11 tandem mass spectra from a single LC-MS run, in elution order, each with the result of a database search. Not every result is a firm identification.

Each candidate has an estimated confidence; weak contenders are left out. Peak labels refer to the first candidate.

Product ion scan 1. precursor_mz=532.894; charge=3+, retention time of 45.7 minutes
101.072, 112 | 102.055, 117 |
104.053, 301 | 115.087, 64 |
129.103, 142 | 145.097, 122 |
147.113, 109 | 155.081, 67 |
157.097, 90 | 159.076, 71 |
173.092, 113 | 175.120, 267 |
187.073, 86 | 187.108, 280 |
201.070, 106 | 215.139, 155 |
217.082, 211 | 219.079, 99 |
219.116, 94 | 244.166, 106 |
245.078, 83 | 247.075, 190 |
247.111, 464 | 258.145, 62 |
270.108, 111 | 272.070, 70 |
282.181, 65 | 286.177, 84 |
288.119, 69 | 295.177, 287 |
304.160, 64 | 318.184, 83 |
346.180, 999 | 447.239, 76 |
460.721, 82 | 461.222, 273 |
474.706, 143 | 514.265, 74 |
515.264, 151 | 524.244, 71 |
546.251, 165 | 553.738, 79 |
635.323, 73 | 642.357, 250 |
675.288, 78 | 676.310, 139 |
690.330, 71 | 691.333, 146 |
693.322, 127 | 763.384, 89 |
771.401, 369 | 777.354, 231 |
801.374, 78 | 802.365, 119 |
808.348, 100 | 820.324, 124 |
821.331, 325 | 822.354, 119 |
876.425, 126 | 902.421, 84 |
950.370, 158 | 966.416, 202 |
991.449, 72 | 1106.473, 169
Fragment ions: 147.113 [y1 +K], 447.239 [y3 +HY], 676.310 [y5 +ND], 777.354 [y6 +T], 876.425 [y7 +V], 991.449 [y8 +D], 1106.473 [y9 +N[Deamidated]], 553.738 [y9++], 247.075 [b2 +MD], 129.103 [y1-H2O], 219.079 [a2], 104.053 [imm M]
What it could be:
1. MDATAN[Deamidated]DVTNDHYK selected as M+1 (good)
Matched intensity: 18%; Neutral mass: 1595.660 Da (M+1 peak)

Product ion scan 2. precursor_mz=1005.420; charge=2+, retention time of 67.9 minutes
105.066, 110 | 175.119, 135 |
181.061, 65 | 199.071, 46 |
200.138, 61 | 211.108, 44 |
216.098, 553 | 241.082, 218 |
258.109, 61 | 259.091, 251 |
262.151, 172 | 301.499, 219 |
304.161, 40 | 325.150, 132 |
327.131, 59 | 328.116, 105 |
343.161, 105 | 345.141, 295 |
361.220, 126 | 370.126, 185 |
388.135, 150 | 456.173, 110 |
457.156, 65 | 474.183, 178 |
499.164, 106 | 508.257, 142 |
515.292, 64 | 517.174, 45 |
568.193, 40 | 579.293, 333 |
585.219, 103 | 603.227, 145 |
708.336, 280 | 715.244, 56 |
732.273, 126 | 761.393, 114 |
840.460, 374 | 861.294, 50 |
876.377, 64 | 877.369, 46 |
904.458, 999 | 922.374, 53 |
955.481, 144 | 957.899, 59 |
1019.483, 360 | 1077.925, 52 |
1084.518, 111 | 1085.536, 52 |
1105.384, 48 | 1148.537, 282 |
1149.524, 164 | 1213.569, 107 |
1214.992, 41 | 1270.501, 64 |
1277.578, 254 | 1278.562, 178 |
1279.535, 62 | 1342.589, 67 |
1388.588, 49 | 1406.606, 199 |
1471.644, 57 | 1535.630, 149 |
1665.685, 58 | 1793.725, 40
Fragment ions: 175.119 [y1 +R], 262.151 [y2 +S], 361.220 [y3 +V], 508.257 [y4 +M[Oxidation]], 579.293 [y5 +A], 708.336 [y6 +E], 904.458 [y8 +PV], 1019.483 [y9 +D], 1277.578 [y11 +EE], 1406.606 [y12 +E], 1793.725 [y15 +EEE], 216.098 [b2 +SQ], 345.141 [b3 +E], 474.183 [b4 +E], 603.227 [b5 +E], 732.273 [b6 +E], 1105.384 [b9 +EED], 515.292 [y5-CH4SO], 840.460 [y8-CH4SO], 955.481 [y9-CH4SO], 1213.569 [y11-CH4SO], 199.071 [b2-NH3], 327.131 [b3-H2O], 328.116 [b3-NH3], 456.173 [b4-H2O], 457.156 [b4-NH3], 585.219 [b5-H2O], 715.244 [b6-NH3], 241.082 [int(EE-H2O)], 258.109 [int(QE)], 259.091 [int(EE)], 370.126 [int(EEE-H2O)], 388.135 [int(EEE)], 517.174 [int(EEEE)]
What it could be:
1. SQEEEEEEDPVEAM[Oxidation]VSR selected as M+1 (firm)
Matched intensity: 71%; Neutral mass: 2008.825 Da (M+1 peak)

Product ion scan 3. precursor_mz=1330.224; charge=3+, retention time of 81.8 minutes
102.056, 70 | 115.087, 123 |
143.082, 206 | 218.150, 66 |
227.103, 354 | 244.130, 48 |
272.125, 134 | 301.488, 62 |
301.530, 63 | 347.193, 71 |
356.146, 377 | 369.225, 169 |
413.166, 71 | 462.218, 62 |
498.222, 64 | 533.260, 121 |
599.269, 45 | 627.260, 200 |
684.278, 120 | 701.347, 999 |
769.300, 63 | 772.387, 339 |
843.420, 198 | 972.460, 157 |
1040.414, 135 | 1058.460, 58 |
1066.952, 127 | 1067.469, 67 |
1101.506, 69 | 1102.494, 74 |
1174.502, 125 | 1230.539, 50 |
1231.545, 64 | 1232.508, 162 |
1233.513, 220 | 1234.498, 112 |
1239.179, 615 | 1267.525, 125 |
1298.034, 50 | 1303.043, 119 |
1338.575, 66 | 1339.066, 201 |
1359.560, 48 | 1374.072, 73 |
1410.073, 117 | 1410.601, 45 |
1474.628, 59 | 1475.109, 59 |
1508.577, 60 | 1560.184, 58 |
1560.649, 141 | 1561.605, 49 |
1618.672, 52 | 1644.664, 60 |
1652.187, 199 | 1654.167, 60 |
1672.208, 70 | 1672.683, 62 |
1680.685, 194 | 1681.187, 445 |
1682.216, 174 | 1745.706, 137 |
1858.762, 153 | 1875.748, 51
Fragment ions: 218.150 [y2 +AK], 347.193 [y3 +E], 462.218 [y4 +D], 533.260 [y5 +A], 701.347 [y7 +PA], 772.387 [y8 +A], 843.420 [y9 +A], 972.460 [y10 +E], 1101.506 [y11 +E], 1230.539 [y12 +E], 1875.748 [y17], 1174.502 [y21++], 1267.525 [y23++ +AD], 1303.043 [y24++ +A], 1338.575 [y25++ +A], 1374.072 [y26++ +A], 1652.187 [y32++], 1680.685 [y33++ +G], 1239.179 [y36+++ +PEE], 143.082 [b2 +AA], 272.125 [b3 +E], 498.222 [b5 +PE], 627.260 [b6 +E], 684.278 [b7 +G], 1040.414 [b11], 1858.762 [y17-NH3], 1672.208 [y33-NH3++], 115.087 [a2], 244.130 [a3], 599.269 [a6], 227.103 [int(EP)], 356.146 [int(EPE)], 413.166 [int(PEEG)], 102.056 [imm E], 1231.545 [y12 isotope], 1339.066 [y25++ isotope], 1681.187 [y33++ isotope]
What it could be:
1. AAEPEEGPSGDEAAAAADTDQKEEEEEEEEAAPAADEAK selected as M+2 (fair)
2. AAEPEEGPSGDEAAAAADTDQ[Deamidated]KEEEEEEEEAAPAADEAK selected as M+1 (speculative)
Deamidation and a 13C precursor both add about 1 Da.
Neutral mass: 3987.650 Da (M+2 peak)

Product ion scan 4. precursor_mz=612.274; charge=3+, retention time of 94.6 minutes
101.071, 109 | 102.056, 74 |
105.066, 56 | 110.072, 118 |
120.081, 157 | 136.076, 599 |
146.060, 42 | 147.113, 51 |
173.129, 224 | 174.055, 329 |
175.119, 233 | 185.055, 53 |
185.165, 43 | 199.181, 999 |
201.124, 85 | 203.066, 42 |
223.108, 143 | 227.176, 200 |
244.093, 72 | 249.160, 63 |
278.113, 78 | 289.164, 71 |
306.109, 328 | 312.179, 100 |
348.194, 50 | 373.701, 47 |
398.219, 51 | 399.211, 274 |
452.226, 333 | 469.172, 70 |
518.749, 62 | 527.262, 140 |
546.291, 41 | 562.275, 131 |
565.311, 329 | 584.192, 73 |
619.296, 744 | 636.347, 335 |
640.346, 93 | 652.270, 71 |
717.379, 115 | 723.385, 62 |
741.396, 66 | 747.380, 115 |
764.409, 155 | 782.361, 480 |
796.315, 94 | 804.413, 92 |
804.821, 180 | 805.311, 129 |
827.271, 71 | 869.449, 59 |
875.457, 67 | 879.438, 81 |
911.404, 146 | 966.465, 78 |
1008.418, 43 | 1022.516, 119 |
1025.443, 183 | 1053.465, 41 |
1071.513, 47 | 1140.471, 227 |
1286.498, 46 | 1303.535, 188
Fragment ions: 175.119 [y1 +R], 312.179 [y2 +H], 399.211 [y3 +S], 562.275 [y4 +Y], 619.296 [y5 +G], 782.361 [y6 +Y], 911.404 [y7 +E], 1025.443 [y8 +N], 1140.471 [y9 +D], 1303.535 [y10 +Y], 652.270 [y10++], 804.821 [y12++ +SW[Dioxidation]], 227.176 [b2 +LI], 1008.418 [y8-NH3], 1286.498 [y10-NH3], 796.315 [y12-NH3++], 199.181 [a2], 173.129 [int(IS-CO)], 201.124 [int(IS)], 244.093 [int(NE)], 278.113 [int(SW[Dioxidation]-CO)], 306.109 [int(SW[Dioxidation])], 469.172 [int(SW[Dioxidation]Y)], 102.056 [imm E], 110.072 [imm H], 136.076 [imm Y]
What it could be:
1. LISW[Dioxidation]YDNEYGYSHR (good)
Matched intensity: 60%; Neutral mass: 1833.800 Da

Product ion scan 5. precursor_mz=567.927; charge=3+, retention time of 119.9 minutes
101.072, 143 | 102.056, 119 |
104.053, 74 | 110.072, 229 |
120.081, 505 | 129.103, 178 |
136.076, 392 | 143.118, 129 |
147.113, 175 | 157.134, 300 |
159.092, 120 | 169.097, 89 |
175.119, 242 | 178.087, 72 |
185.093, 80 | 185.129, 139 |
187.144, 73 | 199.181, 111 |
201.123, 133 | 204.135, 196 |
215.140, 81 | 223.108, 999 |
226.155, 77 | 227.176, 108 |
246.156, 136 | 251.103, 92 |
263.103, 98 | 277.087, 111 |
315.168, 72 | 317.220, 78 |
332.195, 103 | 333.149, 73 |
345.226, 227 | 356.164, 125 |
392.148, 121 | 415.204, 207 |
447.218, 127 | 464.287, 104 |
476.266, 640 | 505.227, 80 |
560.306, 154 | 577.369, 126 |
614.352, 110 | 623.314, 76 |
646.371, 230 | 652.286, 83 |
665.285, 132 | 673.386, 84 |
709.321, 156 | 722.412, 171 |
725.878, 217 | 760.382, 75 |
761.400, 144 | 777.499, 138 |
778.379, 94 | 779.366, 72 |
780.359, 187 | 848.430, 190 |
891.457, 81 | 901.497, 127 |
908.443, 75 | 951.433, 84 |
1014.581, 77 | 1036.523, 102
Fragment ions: 175.119 [y1 +R], 246.156 [y2 +A], 345.226 [y3 +V], 476.266 [y4 +M], 646.371 [y6 +GI], 761.400 [y7 +D], 848.430 [y8 +S], 263.103 [b2 +FD], 392.148 [b3 +E], 505.227 [b4 +I], 102.056 [imm E], 104.053 [imm M], 120.081 [imm F]
What it could be:
1. FDEIM[Oxidation]EASDGIMVAR selected as M+2 (firm)
Matched intensity: 28%; Neutral mass: 1700.759 Da (M+2 peak)

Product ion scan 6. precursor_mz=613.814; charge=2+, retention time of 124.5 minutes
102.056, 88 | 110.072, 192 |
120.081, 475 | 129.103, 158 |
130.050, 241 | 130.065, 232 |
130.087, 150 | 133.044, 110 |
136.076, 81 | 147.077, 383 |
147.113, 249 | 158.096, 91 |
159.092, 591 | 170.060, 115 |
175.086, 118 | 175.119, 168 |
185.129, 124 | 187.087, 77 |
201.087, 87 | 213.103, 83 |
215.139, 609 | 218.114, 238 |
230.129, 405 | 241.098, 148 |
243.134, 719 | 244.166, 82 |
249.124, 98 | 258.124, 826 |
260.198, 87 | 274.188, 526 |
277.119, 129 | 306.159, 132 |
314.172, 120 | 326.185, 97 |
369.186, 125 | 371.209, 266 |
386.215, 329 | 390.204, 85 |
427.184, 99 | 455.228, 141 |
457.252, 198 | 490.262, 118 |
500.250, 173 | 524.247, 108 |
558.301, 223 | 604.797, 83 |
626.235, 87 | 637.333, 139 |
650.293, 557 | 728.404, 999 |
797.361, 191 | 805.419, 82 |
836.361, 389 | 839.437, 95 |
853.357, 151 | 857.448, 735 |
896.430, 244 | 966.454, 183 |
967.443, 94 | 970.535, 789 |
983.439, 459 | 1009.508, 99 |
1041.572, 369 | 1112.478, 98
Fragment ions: 147.077 [y1 +Q], 218.114 [y2 +A], 524.247 [b5], 637.333 [b6 +L], 797.361 [b7 +C[Carbamidomethyl]], 896.430 [b8 +V], 1009.508 [b9 +L], 130.050 [y1-NH3], 201.087 [y2-NH3], 314.172 [y3-NH3], 110.072 [imm H], 133.044 [imm C(cam)]
What it could be:
1. SLHDALC[Carbamidomethyl]VLAQ (good)
Matched intensity: 14%; Neutral mass: 1225.613 Da

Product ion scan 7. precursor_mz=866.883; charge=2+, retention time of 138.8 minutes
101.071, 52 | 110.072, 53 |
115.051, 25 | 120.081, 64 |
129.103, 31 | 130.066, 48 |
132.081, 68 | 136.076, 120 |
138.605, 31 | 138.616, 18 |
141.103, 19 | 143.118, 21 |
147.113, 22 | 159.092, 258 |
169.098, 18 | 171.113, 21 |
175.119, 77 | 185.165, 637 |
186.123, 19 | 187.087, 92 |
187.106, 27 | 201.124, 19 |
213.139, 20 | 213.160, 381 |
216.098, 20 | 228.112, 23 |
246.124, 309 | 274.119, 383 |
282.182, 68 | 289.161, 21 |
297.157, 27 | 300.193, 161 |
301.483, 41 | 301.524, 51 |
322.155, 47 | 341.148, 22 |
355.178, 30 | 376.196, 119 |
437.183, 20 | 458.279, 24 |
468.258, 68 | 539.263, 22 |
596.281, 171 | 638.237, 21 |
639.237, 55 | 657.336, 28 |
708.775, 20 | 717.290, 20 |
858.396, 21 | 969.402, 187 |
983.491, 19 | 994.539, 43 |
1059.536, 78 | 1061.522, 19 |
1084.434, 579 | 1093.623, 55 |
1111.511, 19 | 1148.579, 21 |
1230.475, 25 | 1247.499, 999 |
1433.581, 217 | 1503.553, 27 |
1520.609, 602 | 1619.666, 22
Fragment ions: 175.119 [y1 +R], 289.161 [y2 +N], 376.196 [y3 +S], 539.263 [y4 +Y], 596.281 [y5 +G], 969.402 [y8 +N[Ammonia-loss]EF], 1084.434 [y9 +D], 1247.499 [y10 +Y], 1433.581 [y11 +W], 717.290 [y11++], 1520.609 [y12 +S], 1619.666 [y13 +V], 213.160 [b2 +LV], 300.193 [b3 +S], 1230.475 [y10-NH3], 708.775 [y11-NH3++], 282.182 [b3-H2O], 468.258 [b4-H2O], 185.165 [a2], 169.098 [int(VS-H2O)], 187.106 [int(VS)], 246.124 [int(SW-CO)], 274.119 [int(SW)], 437.183 [int(SWY)], 120.081 [imm F], 136.076 [imm Y], 159.092 [imm W]
What it could be:
1. LVSWYDN[Ammonia-loss]EFGYSNR (fair)
Neutral mass: 1731.751 Da

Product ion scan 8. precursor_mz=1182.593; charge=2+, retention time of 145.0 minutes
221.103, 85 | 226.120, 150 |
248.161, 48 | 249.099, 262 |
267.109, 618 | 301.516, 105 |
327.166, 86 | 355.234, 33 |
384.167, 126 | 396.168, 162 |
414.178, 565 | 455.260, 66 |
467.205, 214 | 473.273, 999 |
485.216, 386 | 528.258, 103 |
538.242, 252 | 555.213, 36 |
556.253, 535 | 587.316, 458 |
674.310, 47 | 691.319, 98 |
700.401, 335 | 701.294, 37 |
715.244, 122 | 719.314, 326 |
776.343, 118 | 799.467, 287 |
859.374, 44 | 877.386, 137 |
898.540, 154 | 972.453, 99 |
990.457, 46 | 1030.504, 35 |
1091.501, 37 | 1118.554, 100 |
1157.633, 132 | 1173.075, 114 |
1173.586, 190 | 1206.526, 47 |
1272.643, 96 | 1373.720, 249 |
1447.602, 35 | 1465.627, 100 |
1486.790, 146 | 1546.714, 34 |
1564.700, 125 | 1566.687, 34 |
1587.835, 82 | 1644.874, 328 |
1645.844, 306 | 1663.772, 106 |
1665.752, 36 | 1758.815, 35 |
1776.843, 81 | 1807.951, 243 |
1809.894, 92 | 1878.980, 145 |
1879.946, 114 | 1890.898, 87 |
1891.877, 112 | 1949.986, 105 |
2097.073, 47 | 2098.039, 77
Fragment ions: 248.161 [y2 +TK], 473.273 [y4 +PQ], 587.316 [y5 +N], 700.401 [y6 +L], 799.467 [y7 +V], 898.540 [y8 +V], 1157.633 [y10 +C[Carbamidomethyl]V], 1272.643 [y11 +D], 1373.720 [y12 +T], 1486.790 [y13 +L], 1587.835 [y14 +T], 1644.874 [y15 +G], 1807.951 [y16 +Y], 1878.980 [y17 +A], 1949.986 [y18 +A], 2097.073 [y19 +F], 267.109 [b2 +EH], 414.178 [b3 +F], 485.216 [b4 +A], 556.253 [b5 +A], 719.314 [b6 +Y], 776.343 [b7 +G], 877.386 [b8 +T], 990.457 [b9 +L], 1091.501 [b10 +T], 1206.526 [b11 +D], 1465.627 [b13 +C[Carbamidomethyl]V], 1564.700 [b14 +V], 1663.772 [b15 +V], 1776.843 [b16 +L], 1890.898 [b17 +N], 455.260 [y4-H2O], 249.099 [b2-H2O], 396.168 [b3-H2O], 467.205 [b4-H2O], 538.242 [b5-H2O], 701.294 [b6-H2O], 859.374 [b8-H2O], 972.453 [b9-H2O], 1447.602 [b13-H2O], 1546.714 [b14-H2O], 2098.039 [b19-H2O], 528.258 [a5], 691.319 [a6], 1173.075 [p-H2O++], 1173.586 [p-NH3++], 226.120 [int(PQ)], 327.166 [int(PQT)]
What it could be:
1. EHFAAYGTLTDC[Carbamidomethyl]VVVLNPQTK selected as M+1 (firm)
Matched intensity: 87%; Neutral mass: 2363.171 Da (M+1 peak)

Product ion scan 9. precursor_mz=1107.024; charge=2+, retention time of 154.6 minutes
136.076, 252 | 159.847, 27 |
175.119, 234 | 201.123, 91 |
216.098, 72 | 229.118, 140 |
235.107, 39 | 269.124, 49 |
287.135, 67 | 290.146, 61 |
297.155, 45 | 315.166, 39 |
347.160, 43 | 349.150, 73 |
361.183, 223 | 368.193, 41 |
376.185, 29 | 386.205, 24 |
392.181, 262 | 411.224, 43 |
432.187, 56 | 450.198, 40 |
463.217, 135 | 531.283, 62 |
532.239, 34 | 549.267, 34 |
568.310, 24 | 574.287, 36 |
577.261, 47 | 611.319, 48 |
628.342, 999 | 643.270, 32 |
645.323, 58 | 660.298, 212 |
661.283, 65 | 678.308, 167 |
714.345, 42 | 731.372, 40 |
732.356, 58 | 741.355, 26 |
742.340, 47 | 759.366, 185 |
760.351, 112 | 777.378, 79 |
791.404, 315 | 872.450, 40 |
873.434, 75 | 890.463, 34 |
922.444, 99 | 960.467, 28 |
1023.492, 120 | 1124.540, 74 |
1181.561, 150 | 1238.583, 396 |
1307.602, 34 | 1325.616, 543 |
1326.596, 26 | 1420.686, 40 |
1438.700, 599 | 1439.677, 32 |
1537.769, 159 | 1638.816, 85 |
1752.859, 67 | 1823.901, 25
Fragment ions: nothing assigned
What it could be: unknown
Neutral mass: 2212.033 Da

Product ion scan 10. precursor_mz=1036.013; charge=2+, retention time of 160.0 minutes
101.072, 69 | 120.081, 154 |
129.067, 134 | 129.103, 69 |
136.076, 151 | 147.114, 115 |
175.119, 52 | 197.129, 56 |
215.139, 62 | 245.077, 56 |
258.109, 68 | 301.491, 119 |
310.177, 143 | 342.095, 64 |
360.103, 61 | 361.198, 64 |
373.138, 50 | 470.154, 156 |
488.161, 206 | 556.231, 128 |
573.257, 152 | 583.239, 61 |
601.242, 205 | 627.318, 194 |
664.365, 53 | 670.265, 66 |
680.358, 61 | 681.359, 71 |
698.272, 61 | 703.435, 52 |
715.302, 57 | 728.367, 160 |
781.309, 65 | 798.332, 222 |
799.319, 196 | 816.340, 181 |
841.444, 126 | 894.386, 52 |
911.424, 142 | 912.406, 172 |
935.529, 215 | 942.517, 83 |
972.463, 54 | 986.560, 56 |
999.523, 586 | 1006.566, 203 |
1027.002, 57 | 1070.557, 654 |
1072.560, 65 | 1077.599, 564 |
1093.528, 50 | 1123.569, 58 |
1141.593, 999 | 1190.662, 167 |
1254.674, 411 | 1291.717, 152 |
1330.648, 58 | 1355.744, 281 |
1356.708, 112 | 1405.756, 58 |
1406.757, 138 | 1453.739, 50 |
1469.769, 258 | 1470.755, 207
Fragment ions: 147.114 [y1 +K], 310.177 [y2 +Y], 627.318 [y5 +GM[Oxidation]L], 728.367 [y6 +T], 841.444 [y7 +L], 999.523 [y9 +GT], 1070.557 [y10 +A], 1141.593 [y11 +A], 1254.674 [y12 +I], 1355.744 [y13 +T], 1469.769 [y14 +N], 129.067 [b2 +GA], 258.109 [b3 +E], 373.138 [b4 +D], 488.161 [b5 +D], 601.242 [b6 +L], 715.302 [b7 +N], 816.340 [b8 +T], 129.103 [y1-H2O], 664.365 [y6-CH4SO], 1006.566 [y10-CH4SO], 1077.599 [y11-CH4SO], 1123.569 [y11-H2O], 470.154 [b5-H2O], 583.239 [b6-H2O], 698.272 [b7-NH3], 798.332 [b8-H2O], 799.319 [b8-NH3], 911.424 [b9-H2O], 912.406 [b9-NH3], 101.072 [a2], 573.257 [a6], 1027.002 [p-NH3++], 197.129 [int(TI-H2O)], 215.139 [int(TI)], 245.077 [int(ED)], 342.095 [int(EDD-H2O)], 360.103 [int(EDD)], 136.076 [imm Y]
What it could be:
1. GAEDDLNTIAAGTLTGM[Oxidation]LYK selected as M+1 (firm)
Matched intensity: 76%; Neutral mass: 2070.011 Da (M+1 peak)

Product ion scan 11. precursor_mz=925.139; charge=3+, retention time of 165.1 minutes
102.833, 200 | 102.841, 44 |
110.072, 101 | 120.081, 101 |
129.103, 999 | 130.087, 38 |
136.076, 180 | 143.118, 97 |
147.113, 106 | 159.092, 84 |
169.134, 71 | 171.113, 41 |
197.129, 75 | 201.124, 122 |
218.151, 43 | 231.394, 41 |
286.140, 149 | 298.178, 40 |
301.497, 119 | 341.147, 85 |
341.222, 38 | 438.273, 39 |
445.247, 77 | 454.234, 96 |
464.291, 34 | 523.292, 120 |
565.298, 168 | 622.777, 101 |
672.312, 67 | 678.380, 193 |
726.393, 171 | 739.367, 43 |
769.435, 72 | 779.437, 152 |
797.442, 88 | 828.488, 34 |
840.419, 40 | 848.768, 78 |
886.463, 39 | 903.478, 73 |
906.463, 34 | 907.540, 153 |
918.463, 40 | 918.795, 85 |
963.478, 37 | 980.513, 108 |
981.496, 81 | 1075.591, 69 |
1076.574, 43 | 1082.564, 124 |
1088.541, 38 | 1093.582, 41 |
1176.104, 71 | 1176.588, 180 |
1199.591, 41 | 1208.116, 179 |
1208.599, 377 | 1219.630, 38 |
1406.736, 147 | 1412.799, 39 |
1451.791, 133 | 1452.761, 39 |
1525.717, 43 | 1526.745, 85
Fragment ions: 147.113 [y1 +K], 218.151 [y2 +A], 523.292 [y5 +FGT], 739.367 [y7 +TD], 980.513 [y9 +QI], 1093.582 [y10 +I], 981.496 [y17++], 1208.116 [y21++], 129.103 [y1-H2O], 130.087 [y1-NH3], 963.478 [y9-NH3], 1075.591 [y10-H2O], 1076.574 [y10-NH3], 1176.104 [y21-CH4SO++], 1199.591 [y21-NH3++], 565.298 [b5-H2O], 201.124 [a2], 918.463 [p-H2O+++], 918.795 [p-NH3+++], 341.147 [int(PEN)], 341.222 [int(NIL)], 454.234 [int(PENI)], 110.072 [imm H], 120.081 [imm F]
What it could be:
1. DLKPENILLNEDM[Oxidation]HIQITDFGTAK selected as M+2 (fair)
2. DLKPEN[Deamidated]ILLNEDM[Oxidation]HIQITDFGTAK selected as M+1 (speculative)
Deamidation and a 13C precursor both add about 1 Da.
Neutral mass: 2772.395 Da (M+2 peak)

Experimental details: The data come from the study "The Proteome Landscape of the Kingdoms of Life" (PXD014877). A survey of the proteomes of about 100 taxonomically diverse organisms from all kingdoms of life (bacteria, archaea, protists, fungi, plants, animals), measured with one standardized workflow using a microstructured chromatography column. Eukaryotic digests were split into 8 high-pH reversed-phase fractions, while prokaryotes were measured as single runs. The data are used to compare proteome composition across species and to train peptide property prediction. Recorded for this sample: organism: Gallus gallus; fraction: high-pH fraction 7. Enzyme used for proteolysis: trypsin. Measured on Q Exactive (HCD).